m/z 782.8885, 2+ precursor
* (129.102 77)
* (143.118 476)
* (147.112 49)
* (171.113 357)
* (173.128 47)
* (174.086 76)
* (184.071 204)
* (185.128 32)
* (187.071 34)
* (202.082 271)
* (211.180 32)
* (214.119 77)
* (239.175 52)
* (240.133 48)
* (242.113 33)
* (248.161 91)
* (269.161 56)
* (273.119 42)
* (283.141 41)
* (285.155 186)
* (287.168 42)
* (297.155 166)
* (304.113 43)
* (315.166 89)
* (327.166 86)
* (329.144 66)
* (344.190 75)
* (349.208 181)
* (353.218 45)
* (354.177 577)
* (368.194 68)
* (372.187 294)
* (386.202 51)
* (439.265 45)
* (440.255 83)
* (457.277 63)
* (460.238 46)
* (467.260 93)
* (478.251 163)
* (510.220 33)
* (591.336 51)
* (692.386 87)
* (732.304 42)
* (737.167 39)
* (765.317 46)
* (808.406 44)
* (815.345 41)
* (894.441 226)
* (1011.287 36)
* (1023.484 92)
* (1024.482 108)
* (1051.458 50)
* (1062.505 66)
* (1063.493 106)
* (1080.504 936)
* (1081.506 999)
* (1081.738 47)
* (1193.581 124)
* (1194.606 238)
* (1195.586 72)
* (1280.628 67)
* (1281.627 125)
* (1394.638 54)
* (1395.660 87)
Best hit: AVNSIGESDTLETTK
Chance of being right: 99%
Modified residues: none
Chemical formula: C64H109N17O28
Precursor error: -0.2 ppm
Cleavages seen: 12 of 14
Protein match: Twitchin-like (LOC113468864, A0A3Q0J0B2)
Location: 131-145
Organism: Diaphorina citri
Observed mass: 1563.762 Da
Order not shown by the fragments: A1-V2, S8-D9
Identified fragments: 129.102 [y1-H2O]; 143.118 [a2]; 147.112 [y1]; 171.113 [b2]; 174.086 [int(NS-CO)]; 184.071 [int(NS-H2O)]; 187.071 [int(GE)]; 202.082 [int(NS)]; 214.119 [int(VN)]; 248.161 [y2]; 285.155 [b3]; 297.155 [int(NSI-H2O)]; 304.113 [int(SDT)]; 315.166 [int(NSI)]; 344.190 [a4]; 349.208 [y3]; 354.177 [b4-H2O]; 372.187 [b4]; 460.238 [y4-H2O]; 467.260 [b5-H2O]; 478.251 [y4]; 591.336 [y5]; 692.386 [y6]; 894.441 [y8]; 1023.484 [y9]; 1024.482 [y9 M+1]; 1062.505 [y10-H2O]; 1080.504 [y10]; 1081.506 [y10 M+1]; 1193.581 [y11]; 1280.628 [y12]

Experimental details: Source organism: Diaphorina citri. The proteins were cleaved with trypsin. The mass spectrometer used for acquisition was Q Exactive.